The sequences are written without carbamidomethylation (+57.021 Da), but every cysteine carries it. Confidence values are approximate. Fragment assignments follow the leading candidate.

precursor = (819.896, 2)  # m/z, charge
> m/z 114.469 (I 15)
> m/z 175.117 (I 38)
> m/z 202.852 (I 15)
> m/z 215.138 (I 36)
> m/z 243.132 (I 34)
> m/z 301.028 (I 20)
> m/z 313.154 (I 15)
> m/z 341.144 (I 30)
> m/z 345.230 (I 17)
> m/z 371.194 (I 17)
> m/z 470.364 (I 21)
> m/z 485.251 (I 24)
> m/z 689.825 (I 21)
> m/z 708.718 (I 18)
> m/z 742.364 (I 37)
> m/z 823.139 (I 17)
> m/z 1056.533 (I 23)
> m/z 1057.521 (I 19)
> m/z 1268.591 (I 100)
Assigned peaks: 175.117 is y1; 215.138 is a2; 243.132 is b2; 341.144 is internal-QPD; 371.194 is b3; 485.251 is y3; 689.825 is y11-H2O 2+; 742.364 is y5; 1056.533 is y8; 1268.591 is y10
What it could be: {"IEQPDQSVAWFYR": "99%"}
Elemental formula: C76H107N19O22 | Monoisotopic mass: 1637.7838 Da | Intensity explained: 70% | Bond coverage: 6 of 12 | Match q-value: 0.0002 | Species: Nitrospira moscoviensis | Measured neutral mass: 1637.777 Da | Order not shown by the fragments: I1-E2, P4-D5, Q6-V8, A9-W10, F11-Y12

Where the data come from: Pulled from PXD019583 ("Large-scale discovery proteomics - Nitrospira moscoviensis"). The analysed material came from Nitrospira moscoviensis. Recorded for this sample: run type: fraction series; strain: M-1; genome: NZ_CP011801.1; material: cells; medium: NOB mineral salts medium with nitrite; setting: membrane bioreactor, steady state; extract: soluble protein fraction, high pH reversed-phase fractionated; fraction: high pH fraction 5. The digest was prepared with trypsin. Measured on Q Exactive.